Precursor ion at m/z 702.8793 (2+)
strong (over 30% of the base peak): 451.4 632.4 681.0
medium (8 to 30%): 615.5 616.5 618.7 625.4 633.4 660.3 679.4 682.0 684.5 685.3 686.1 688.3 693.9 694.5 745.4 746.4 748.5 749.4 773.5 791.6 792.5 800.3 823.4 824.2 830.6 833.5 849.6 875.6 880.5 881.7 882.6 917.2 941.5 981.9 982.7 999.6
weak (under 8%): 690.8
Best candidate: GFALDRLPASTTR, 90%
PTMs: none | Chemical formula: C61H101N19O19 | Calculated monoisotopic mass: 1403.7521 Da | Share of listed intensity explained: 36% | Cleavages seen: 4 of 12 | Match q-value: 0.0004 | Protein match: FAD-binding FR-type domain-containing protein (CHLRE_01g000350v5, A0A2K3E4N1) | Position in protein: 287-299 | Protein's organism: Chlamydomonas reinhardtii | Measured neutral mass: 1403.744 Da
Assignments: y8++ (451.4), y6 (632.4), y6 isotope (633.4), b6 (660.3), prec-H2O++ (693.9), y7 (745.4), y7 isotope (746.4), b7 (773.5), b9 (941.5)

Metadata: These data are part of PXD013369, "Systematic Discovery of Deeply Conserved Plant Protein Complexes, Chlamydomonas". Sample origin: Chlamydomonas reinhardtii. Sample details: run type: fraction series; strain: UTEX 2337 (cell wall-less); material: whole cells; extract: nuclear extract (CelLytic PN kit); method: size exclusion fractionation (BioSep-SEC-s4000), Orbitrap Fusion; fraction: 34. Digestion protease: trypsin. MS2 resolution: low (0.5 m/z tolerance).